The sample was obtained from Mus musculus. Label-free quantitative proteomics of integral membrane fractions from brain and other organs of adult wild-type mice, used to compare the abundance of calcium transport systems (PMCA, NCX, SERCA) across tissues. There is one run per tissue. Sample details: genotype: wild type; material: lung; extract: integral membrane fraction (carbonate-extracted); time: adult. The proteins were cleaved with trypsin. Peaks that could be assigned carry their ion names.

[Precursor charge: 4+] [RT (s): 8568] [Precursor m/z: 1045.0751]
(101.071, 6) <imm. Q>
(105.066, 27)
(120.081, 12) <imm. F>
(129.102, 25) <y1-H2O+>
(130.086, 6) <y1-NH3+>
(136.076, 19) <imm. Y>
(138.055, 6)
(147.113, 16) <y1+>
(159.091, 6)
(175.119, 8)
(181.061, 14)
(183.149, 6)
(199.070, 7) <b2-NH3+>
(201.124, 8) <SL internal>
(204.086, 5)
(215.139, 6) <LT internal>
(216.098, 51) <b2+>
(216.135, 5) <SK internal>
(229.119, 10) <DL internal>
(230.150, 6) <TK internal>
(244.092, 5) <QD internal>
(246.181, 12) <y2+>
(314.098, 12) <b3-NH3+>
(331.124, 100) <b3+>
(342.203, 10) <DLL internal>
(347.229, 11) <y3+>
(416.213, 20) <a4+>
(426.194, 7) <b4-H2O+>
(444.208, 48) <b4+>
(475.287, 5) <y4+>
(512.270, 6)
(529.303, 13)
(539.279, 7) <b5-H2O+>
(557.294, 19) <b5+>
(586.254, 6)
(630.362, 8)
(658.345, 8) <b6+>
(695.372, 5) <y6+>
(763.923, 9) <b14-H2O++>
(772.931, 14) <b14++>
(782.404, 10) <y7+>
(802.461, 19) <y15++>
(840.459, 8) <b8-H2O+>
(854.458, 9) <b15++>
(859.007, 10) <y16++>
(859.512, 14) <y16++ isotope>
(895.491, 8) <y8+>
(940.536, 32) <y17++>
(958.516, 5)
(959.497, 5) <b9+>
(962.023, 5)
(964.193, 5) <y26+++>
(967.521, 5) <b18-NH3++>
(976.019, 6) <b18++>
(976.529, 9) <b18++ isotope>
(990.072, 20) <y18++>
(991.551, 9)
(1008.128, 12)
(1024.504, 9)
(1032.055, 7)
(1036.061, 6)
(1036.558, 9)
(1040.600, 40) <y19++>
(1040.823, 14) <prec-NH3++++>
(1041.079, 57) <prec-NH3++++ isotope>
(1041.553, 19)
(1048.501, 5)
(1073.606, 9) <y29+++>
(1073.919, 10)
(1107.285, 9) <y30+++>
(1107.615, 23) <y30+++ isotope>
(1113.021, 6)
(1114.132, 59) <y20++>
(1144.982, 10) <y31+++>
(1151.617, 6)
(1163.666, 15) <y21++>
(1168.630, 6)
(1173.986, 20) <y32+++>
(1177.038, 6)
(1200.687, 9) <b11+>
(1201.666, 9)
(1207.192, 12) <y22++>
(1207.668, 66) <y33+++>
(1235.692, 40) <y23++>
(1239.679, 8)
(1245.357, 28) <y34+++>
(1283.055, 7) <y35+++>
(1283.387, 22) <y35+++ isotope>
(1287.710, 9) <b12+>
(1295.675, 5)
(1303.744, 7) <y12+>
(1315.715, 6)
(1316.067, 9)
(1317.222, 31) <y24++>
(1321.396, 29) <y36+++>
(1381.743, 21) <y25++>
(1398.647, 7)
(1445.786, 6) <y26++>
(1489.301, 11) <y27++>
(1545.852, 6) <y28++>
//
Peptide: SQDLLTSLTKLSKEYGSVFTVYLGSRPVIVLSGYQTVK
How sure: very strong, 99%
Mods: none; Monoisotopic mass: 4176.2722 Da; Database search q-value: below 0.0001; Protein: Cytochrome P450 2F2 (Cyp2f2, P33267); Protein positions: 48-85; Precursor neutral mass: 4176.271 Da; Stretches of unproven order: S1-Q2, G24-R26, P27-V30, G33-Y34